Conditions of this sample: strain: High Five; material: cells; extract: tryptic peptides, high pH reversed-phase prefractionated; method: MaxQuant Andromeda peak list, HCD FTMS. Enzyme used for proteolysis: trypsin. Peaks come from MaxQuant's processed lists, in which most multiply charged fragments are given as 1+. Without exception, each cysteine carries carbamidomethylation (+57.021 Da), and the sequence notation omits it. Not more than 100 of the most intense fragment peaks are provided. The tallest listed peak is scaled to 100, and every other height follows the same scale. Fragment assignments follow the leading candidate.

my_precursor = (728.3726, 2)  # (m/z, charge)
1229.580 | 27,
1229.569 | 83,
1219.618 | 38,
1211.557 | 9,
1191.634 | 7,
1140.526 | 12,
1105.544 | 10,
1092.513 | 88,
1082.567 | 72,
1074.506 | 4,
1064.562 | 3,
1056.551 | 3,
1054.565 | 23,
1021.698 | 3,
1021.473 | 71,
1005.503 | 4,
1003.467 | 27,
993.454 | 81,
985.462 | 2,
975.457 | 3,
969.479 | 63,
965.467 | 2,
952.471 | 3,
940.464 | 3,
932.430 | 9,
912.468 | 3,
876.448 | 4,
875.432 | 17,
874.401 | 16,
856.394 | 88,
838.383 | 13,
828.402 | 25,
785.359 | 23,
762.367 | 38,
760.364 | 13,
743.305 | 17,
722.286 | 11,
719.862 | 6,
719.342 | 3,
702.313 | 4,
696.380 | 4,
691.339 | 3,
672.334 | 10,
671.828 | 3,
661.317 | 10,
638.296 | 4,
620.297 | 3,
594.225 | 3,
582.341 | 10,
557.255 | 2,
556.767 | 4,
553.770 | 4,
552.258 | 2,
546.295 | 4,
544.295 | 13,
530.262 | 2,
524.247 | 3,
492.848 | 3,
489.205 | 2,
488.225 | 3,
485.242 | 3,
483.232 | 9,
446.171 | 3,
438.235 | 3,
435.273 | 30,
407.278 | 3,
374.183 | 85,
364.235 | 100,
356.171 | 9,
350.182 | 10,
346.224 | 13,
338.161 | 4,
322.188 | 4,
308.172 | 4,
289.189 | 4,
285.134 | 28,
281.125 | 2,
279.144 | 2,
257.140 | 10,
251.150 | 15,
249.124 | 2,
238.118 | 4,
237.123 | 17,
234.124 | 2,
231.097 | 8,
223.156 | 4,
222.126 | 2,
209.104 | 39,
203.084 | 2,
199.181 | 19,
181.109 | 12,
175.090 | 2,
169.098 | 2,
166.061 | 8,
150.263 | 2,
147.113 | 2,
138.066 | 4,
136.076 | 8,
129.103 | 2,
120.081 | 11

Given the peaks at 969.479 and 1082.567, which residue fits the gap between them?
Gap 113.088: leucine or isoleucine (L/I), residue mass 113.084.

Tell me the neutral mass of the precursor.
1454.731 Da, obtained as 2 × (m/z − 1.00728).

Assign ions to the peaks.
237.123 is y2, 374.183 is y3, 544.295 is y5, 760.364 is y7, 874.401 is y8, 1021.473 is y9, 1092.513 is y10, 1229.569 is y11, 671.828 is y12(2+), 364.235 is b3, 435.273 is b4, 582.341 is b5, 696.380 is b6, 912.468 is b8, 969.479 is b9, 485.242 is b9(2+), 1082.567 is b10, 1219.618 is b11, 356.171 is y3-H2O, 856.394 is y8-H2O, 1003.467 is y9-H2O, 1074.506 is y10-H2O, 1211.557 is y11-H2O, 346.224 is b3-H2O, 1064.562 is b10-H2O, 199.181 is a2, 407.278 is a4, 1054.565 is a10, 1191.634 is a11, 719.862 is precursor-NH3(2+), 181.109 is internal-HA-CO, 209.104 is internal-HA, 223.156 is internal-LH-CO, 251.150 is internal-LH, 257.140 is internal-HF-CO, 285.134 is internal-HF, 308.172 is internal-GIH, 322.188 is internal-LHA, 120.081 is imm F

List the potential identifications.
1. LLHAFNSEGIHFA, probability 0.99

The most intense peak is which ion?
Peak m/z 364.235 -> b3: the first 3 residues (LLH), charge 1+.

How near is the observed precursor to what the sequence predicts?
From the calculated m/z, 728.3726, an error of 0.0 ppm follows.